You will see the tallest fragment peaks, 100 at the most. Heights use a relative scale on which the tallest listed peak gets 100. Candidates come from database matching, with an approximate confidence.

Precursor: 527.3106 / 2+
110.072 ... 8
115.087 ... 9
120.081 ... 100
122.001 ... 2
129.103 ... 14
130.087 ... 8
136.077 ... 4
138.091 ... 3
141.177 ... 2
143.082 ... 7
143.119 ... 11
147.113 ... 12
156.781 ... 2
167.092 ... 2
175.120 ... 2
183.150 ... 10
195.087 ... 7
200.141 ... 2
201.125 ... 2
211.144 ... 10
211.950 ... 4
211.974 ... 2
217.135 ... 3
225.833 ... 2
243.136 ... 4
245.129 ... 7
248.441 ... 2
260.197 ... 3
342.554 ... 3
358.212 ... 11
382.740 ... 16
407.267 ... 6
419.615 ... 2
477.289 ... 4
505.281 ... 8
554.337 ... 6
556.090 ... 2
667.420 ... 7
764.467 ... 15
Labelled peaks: 120.081 -> imm(F), 382.740 -> y6^2, 764.467 -> y6, 129.103 -> y1-H2O, 147.113 -> y1, 358.212 -> FPL internal, 211.144 -> PL internal, 183.150 -> PL-CO internal, 115.087 -> a2, 130.087 -> y1-NH3, 505.281 -> FPLF internal, 667.420 -> y5, 245.129 -> FP internal, 143.082 -> b2, 407.267 -> y3, 554.337 -> y4, 260.197 -> y2, 217.135 -> FP-CO internal
Matches:
- AAFPLFFIK | almost certain, 99%
Modified residues: none; Chemical formula: C56H80N10O10; Theoretical neutral mass: 1052.6059 Da; Precursor error: +0.7 ppm; Backbone bonds with an ion: 7 of 8; Protein: 14.7 kDa ribonuclease H-like protein (rnhA, P54162); Neutral mass: 1052.607 Da; Order taken from the database: none

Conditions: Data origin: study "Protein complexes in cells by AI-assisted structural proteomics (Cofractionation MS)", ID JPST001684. The sample under study is from Bacillus subtilis subsp. subtilis str. 168. Sample details: strain: 168. Proteins were digested with trypsin. Spectrometer: Q Exactive.